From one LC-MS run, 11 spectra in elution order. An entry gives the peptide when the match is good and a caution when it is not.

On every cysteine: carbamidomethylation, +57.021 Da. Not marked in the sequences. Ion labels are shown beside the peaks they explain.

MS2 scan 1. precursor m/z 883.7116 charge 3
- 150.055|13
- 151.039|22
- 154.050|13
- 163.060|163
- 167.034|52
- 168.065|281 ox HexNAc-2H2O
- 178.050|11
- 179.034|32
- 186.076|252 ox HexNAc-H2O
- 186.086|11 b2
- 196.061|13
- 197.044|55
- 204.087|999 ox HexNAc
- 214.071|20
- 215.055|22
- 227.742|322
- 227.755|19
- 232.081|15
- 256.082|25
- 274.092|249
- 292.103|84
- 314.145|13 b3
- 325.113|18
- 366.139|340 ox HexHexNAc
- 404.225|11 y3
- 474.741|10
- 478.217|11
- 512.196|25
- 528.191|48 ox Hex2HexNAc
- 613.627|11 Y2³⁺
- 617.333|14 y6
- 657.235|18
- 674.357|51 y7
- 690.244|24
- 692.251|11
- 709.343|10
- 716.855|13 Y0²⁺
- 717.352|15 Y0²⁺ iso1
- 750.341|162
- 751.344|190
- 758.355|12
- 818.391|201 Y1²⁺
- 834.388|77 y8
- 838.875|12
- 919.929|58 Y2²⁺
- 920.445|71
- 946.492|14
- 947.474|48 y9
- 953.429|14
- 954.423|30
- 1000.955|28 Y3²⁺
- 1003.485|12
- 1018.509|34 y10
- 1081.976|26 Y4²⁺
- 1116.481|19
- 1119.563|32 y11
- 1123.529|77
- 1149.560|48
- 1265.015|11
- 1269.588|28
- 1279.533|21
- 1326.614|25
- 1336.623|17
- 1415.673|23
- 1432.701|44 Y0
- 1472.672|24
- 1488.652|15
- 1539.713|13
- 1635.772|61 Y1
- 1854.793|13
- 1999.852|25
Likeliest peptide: ANQTALCGGGVQTR carrying about 1216 Da of N-glycan of unsettled composition (confidence 0.90)

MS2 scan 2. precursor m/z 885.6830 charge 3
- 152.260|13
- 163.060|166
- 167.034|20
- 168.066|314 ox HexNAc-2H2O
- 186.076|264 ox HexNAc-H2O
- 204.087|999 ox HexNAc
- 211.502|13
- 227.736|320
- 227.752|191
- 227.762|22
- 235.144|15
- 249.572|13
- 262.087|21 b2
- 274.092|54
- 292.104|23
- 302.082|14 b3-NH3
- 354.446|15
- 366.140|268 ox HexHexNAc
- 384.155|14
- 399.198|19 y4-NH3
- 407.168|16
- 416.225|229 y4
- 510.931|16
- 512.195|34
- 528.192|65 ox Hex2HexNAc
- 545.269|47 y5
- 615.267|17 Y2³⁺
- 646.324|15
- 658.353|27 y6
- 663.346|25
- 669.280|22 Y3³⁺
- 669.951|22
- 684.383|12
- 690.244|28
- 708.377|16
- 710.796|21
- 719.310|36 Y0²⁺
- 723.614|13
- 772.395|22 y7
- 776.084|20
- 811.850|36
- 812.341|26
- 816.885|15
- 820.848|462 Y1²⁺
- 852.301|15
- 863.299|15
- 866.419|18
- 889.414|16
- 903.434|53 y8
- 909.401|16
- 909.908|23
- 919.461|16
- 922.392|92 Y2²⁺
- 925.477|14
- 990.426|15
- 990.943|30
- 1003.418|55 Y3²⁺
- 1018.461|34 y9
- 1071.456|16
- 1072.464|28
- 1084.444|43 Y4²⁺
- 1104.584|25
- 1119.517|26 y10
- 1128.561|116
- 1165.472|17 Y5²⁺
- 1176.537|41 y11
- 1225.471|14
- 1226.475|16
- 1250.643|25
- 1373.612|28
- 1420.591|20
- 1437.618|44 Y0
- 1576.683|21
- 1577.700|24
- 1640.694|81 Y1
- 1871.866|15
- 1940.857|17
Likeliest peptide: M(ox)NGTDMNLEPGSR plus an N-glycan near 1216 Da; its composition is open, taking the precursor as the M+1 isotope peak (confidence 0.90)

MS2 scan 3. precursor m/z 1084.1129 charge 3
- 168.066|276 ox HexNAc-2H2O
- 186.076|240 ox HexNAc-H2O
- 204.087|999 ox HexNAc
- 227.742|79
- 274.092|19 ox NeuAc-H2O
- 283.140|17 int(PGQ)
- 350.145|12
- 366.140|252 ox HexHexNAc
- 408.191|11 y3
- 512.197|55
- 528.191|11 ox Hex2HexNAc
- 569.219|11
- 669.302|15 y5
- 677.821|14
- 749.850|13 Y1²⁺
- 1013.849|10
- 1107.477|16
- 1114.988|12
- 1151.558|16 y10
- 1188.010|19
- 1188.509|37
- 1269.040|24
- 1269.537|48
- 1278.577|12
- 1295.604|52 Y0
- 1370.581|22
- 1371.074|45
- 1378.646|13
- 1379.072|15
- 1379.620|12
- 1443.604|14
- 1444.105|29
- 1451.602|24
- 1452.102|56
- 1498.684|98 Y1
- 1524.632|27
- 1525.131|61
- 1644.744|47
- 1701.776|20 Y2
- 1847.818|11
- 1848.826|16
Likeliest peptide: GSPGQTVNFTCK, glycosylated (about 1955 Da of glycan, composition uncertain) (confidence 0.90)

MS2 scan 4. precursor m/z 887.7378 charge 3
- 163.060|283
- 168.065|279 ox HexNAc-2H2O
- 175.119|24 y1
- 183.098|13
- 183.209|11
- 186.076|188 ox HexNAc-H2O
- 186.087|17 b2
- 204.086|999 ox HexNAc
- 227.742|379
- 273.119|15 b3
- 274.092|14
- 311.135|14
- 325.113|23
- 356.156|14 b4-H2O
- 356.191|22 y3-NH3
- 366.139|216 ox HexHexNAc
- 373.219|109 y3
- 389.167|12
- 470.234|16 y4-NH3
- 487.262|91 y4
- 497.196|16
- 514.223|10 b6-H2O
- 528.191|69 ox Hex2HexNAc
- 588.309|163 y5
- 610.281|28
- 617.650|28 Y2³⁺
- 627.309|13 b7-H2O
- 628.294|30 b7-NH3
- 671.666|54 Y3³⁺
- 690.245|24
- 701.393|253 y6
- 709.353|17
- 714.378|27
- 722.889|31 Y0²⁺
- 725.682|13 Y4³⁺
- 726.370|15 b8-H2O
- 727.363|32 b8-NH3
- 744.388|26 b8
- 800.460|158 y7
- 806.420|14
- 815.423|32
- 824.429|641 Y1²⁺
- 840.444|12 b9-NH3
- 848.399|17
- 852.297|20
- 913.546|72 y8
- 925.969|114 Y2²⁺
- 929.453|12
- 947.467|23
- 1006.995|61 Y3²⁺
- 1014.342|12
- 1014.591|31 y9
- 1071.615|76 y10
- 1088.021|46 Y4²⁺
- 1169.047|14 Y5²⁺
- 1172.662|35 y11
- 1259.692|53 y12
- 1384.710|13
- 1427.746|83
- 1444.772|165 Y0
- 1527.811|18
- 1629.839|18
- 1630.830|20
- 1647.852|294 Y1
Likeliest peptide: AN(HexNAc2Hex5)STGTLVITNPTR (confidence 0.90)
Modified residues: an N-glycan of composition HexNAc2Hex5 on N2; Monoisotopic mass: 2660.1910 Da

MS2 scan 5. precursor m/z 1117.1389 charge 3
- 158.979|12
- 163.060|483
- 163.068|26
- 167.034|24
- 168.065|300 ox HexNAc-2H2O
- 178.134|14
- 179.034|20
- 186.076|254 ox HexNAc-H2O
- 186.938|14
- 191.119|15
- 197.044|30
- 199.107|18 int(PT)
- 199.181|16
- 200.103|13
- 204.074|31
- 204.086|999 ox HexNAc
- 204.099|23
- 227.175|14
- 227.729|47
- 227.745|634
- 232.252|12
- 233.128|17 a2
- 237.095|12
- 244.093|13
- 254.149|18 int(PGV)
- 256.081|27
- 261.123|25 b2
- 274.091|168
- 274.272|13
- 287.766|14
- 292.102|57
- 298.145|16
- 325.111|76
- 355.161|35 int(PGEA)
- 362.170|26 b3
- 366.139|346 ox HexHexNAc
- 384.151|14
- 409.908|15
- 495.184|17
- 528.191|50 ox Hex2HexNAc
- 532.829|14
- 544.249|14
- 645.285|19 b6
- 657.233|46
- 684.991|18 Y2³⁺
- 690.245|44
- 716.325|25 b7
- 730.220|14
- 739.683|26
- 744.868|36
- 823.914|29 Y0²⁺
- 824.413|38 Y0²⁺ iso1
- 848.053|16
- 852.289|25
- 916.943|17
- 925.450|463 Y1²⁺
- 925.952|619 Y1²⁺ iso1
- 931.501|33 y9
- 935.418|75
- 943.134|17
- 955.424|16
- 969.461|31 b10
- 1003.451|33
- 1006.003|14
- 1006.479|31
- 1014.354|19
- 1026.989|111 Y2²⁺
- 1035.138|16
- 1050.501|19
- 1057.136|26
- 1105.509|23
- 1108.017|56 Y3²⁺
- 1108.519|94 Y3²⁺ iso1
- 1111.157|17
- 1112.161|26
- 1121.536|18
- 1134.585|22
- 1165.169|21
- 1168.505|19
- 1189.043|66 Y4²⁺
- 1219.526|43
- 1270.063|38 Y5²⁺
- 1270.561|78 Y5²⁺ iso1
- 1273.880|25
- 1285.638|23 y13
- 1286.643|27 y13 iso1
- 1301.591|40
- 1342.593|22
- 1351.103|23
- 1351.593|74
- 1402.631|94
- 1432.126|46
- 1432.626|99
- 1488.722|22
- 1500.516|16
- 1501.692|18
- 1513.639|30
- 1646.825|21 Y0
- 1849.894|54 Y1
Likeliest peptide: YPTPGEAPGVVGNFNK plus an N-glycan near 1703 Da; its composition is open (confidence 0.90)

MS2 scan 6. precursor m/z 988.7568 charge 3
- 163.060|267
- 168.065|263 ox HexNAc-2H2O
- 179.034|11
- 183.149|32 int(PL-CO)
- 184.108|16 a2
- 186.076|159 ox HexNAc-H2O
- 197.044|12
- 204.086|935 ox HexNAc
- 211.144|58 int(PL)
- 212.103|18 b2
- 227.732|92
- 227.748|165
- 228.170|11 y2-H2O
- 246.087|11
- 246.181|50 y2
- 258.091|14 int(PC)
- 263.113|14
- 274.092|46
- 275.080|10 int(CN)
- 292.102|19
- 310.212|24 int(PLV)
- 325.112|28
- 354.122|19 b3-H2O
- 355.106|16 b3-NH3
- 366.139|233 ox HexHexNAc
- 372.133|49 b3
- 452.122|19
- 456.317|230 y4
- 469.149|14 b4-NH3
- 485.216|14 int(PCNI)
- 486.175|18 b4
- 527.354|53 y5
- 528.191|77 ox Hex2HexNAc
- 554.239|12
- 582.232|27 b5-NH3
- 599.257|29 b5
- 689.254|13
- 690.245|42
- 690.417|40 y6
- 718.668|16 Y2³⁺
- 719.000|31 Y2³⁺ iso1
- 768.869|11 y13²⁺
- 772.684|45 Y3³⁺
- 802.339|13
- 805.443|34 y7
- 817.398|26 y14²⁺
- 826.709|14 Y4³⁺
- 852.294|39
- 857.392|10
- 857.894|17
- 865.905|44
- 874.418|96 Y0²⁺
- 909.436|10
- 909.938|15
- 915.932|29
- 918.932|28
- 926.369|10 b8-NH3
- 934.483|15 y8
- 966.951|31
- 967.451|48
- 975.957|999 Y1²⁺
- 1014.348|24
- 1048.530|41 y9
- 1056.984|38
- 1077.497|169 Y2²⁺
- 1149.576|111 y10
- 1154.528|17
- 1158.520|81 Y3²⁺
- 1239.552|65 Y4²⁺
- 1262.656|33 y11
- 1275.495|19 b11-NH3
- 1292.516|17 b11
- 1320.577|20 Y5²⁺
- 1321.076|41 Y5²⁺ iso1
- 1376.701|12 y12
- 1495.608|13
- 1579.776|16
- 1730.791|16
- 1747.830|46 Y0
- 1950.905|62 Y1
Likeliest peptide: NPCNITNEDYAPLVK, glycosylated (about 1216 Da of glycan, composition uncertain) (confidence 0.90)

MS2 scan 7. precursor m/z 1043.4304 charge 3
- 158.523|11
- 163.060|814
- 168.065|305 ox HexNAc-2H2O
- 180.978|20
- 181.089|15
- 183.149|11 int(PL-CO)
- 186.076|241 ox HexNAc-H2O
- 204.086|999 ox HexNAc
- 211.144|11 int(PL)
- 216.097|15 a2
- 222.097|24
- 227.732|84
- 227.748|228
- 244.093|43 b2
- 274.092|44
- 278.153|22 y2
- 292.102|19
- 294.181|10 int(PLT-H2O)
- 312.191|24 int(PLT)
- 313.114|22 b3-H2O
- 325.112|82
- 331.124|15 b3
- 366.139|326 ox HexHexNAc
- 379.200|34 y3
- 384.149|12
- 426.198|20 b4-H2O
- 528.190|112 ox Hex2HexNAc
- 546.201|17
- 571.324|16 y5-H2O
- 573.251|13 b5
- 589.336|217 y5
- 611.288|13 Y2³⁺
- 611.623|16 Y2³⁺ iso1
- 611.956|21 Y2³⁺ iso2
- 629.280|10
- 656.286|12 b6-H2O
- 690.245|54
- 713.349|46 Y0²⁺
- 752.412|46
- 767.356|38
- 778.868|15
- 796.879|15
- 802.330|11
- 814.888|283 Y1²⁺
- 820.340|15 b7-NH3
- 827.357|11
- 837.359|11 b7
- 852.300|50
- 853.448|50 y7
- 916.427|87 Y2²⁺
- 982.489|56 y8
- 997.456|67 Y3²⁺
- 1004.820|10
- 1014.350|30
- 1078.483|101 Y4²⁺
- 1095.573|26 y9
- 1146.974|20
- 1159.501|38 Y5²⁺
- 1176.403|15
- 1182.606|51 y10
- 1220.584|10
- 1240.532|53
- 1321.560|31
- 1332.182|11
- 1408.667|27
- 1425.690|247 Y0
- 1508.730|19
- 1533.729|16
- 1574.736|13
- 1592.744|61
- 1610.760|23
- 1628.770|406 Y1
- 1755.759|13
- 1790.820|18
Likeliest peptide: NESLETYPLTMK carrying about 1703 Da of N-glycan of unsettled composition (confidence 0.90)

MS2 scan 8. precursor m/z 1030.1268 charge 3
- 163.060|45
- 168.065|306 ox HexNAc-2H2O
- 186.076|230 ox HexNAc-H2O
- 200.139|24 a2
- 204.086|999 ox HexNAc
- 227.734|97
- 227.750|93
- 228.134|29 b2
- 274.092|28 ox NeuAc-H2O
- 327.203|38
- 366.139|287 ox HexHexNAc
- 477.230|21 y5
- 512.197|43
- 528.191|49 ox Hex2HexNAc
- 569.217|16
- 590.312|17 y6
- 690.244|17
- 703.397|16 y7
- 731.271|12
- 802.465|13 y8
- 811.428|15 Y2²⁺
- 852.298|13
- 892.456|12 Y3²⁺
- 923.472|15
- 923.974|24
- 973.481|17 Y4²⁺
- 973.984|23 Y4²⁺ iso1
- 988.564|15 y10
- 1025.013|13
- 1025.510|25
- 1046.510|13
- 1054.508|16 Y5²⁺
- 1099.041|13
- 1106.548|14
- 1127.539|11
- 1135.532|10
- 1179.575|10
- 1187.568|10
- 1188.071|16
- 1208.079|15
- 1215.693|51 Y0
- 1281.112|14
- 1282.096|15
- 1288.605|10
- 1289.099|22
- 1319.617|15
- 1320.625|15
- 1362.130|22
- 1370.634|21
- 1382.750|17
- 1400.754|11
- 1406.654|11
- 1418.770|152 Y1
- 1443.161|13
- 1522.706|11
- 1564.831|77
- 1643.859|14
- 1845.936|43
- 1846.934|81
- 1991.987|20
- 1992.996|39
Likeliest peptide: NLSVVILGASDK plus an N-glycan near 1873 Da; its composition is open (confidence 0.90)

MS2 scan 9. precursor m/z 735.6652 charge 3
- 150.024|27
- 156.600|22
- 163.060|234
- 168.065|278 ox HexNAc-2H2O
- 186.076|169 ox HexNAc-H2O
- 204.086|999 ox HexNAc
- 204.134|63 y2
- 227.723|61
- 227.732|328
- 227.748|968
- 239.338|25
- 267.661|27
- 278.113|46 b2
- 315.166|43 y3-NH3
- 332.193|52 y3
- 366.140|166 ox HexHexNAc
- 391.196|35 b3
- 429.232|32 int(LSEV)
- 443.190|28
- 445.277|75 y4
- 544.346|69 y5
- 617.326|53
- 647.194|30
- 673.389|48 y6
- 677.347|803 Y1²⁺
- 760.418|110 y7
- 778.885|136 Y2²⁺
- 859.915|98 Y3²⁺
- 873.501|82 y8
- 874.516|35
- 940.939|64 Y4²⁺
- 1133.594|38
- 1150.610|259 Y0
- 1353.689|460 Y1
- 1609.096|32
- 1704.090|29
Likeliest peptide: YN(HexNAc2Hex4)LSEVLQGK (confidence 0.90)
Modified residues: an N-glycan of composition HexNAc2Hex4 on N2; Monoisotopic mass: 2203.9730 Da

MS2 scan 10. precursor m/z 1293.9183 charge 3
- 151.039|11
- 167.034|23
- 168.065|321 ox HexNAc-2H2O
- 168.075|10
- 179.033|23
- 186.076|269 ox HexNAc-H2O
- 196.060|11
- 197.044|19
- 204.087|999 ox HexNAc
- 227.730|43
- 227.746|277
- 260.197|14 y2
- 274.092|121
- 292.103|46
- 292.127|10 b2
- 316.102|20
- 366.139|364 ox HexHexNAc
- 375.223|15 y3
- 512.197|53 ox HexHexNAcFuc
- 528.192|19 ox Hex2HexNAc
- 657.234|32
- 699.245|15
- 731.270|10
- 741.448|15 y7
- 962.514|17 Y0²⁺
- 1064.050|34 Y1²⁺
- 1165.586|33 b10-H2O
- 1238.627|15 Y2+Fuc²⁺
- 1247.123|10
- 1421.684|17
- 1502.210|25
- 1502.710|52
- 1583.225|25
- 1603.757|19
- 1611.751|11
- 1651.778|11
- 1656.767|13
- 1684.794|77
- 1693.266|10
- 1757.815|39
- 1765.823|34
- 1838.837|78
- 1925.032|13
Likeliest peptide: YQPINSTHELGPLVDLK plus an N-glycan near 1956 Da; its composition is open (confidence 0.90)

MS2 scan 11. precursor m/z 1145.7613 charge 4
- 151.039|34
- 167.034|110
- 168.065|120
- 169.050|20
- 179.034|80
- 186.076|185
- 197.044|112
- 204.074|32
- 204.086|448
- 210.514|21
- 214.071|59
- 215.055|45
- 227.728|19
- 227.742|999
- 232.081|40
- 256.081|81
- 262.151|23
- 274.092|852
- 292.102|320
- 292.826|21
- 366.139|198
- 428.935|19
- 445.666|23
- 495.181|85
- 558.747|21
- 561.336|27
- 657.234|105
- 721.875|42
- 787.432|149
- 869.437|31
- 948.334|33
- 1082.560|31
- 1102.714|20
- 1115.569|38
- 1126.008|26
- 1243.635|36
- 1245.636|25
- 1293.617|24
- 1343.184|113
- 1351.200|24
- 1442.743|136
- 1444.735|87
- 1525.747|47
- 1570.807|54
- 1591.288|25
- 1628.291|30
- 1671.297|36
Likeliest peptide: none found

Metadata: Proteolysis was carried out with trypsin. Peptides were fragmented with HCD.